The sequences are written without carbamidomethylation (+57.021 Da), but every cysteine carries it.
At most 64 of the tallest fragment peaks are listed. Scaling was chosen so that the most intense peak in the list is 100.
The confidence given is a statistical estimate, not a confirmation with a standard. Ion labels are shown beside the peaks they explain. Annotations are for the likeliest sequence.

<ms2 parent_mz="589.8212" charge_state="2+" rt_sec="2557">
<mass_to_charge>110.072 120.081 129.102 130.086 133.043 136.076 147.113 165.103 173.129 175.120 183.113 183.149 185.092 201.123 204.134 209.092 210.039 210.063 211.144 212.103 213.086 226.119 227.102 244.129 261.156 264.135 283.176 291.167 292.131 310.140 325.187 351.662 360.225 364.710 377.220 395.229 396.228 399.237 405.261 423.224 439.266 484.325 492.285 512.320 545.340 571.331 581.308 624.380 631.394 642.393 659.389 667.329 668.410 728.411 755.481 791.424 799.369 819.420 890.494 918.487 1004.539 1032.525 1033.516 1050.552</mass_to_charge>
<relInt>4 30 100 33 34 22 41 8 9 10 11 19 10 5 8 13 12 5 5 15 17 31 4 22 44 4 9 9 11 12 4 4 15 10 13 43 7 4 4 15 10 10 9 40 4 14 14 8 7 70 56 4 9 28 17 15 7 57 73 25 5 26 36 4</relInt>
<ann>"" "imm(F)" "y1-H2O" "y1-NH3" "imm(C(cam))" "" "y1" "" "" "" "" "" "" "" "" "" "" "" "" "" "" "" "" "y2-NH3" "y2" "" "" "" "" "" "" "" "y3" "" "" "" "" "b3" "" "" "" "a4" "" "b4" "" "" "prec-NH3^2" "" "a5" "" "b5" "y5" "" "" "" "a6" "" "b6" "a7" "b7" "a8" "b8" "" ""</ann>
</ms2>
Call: REIIFCVNK 0.99
Chemical formula: C52H87N15O14S; Intensity explained: 54%; Bonds covered: 6 of 8; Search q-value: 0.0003; Observed mass: 1177.628 Da; Residues the ladder does not order: R1-I3

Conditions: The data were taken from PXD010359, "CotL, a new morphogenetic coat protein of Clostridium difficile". Derived from Clostridioides difficile 630. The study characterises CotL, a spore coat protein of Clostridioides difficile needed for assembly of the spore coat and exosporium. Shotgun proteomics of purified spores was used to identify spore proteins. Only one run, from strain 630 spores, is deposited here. Sample conditions: strain: 630; material: spores; extract: total spore proteins, urea 8 M. The enzyme used for digestion was trypsin. The instrument in this experiment was Q Exactive HF; ions were fragmented by HCD.